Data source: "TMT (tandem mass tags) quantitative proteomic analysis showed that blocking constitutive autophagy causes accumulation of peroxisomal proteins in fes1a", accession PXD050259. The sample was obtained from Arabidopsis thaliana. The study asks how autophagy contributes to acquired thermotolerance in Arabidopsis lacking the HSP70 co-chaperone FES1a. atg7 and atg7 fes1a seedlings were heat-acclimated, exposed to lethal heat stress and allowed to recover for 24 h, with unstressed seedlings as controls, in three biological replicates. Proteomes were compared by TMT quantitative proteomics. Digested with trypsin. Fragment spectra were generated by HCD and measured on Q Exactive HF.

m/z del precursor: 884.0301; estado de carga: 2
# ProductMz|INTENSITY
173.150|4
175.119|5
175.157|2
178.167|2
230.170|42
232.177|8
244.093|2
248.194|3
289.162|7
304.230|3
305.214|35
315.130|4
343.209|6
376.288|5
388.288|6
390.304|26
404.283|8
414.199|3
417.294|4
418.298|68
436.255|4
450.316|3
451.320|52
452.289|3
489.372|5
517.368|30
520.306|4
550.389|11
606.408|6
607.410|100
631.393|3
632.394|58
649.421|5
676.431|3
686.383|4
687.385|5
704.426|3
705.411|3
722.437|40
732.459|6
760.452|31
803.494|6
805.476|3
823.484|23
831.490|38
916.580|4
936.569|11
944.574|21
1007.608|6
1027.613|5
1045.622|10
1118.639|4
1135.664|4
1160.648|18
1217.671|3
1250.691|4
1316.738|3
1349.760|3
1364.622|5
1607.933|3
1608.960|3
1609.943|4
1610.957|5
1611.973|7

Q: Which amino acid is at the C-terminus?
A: K, that is, lysine.

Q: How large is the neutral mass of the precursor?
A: Taking the proton mass 1.00728 off the m/z and then multiplying by 2 gives 1766.046 Da.

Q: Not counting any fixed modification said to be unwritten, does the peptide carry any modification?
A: Yes, the peptide bears a TMTpro tag on the N-terminus, deamidation on N8 and a TMTpro tag on K11.

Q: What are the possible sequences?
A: [TMTpro]-LVDQALTN[Deamidated]GVK[TMTpro]
Conf.: 99%

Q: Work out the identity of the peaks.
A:
- int DQ, 244.093
- cleaved tag, 305.214
- int DQA, 315.130
- a1, 390.304
- int VDQA, 414.199
- b1, 418.298
- y1, 451.320
- a2, 489.372
- b2, 517.368
- y2, 550.389
- y3, 607.410
- b3, 632.394
- y4-H2O, 704.426
- y4-NH3, 705.411
- y4, 722.437
- a4, 732.459
- b4, 760.452
- a5, 803.494
- y5-H2O, 805.476
- y5, 823.484
- b5, 831.490
- a6, 916.580
- y6, 936.569
- b6, 944.574
- y7, 1007.608
- b7-H2O, 1027.613
- b7, 1045.622
- y8-NH3, 1118.639
- y8, 1135.664
- b8, 1160.648
- b9, 1217.671
- y9, 1250.691
- b10, 1316.738
- y10, 1349.760

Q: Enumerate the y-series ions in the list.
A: y1, y2, y3, y4, y5, y6, y7, y8, y9 and y10.

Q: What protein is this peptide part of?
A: CBBY-like protein (CBBY, Q94K71), residues 183 to 193; it is shared, with other genes numbering 4.

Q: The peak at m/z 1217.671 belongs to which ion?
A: You are looking at b9 at m/z 1217.671, which corresponds to the first 9 residues (LVDQALTNG), charge 1+.